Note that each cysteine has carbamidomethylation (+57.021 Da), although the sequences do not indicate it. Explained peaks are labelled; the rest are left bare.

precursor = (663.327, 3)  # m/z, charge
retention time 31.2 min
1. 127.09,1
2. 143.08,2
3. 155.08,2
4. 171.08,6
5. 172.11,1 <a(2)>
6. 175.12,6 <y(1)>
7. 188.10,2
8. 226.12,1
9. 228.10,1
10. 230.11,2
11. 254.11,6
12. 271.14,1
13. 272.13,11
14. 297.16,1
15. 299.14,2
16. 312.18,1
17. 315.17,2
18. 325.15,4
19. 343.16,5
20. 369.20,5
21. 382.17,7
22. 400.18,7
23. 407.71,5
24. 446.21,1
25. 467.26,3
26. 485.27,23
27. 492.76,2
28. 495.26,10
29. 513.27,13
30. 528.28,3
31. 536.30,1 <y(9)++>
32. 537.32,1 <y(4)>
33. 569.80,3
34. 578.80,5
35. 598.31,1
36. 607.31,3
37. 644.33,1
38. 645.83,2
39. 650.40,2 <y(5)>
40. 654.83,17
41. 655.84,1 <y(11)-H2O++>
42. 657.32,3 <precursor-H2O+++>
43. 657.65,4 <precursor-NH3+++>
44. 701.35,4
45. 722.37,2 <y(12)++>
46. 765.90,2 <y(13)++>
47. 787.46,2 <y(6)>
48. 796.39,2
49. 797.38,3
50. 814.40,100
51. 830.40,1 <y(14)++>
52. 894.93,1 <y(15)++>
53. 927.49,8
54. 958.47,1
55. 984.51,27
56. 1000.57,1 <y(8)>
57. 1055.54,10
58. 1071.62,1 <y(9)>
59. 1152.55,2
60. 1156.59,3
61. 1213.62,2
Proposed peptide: QAEESDEQANVHLSKFR, 90%
Modifications: none; Explained intensity: 9%; Bonds covered: 10 of 16; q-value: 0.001; Organism: Pogona vitticeps; Neutral mass: 1986.959 Da; Residues whose order the peaks leave open: Q1-A2, D6-Q8, N10-V11, S14-F16

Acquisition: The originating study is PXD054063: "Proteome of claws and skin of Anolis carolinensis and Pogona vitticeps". The study's record names Anolis carolinensis and Pogona vitticeps. Recorded for this sample: material: back skin. Digested with trypsin. Spectra were recorded on Orbitrap Exploris 480 using HCD fragmentation.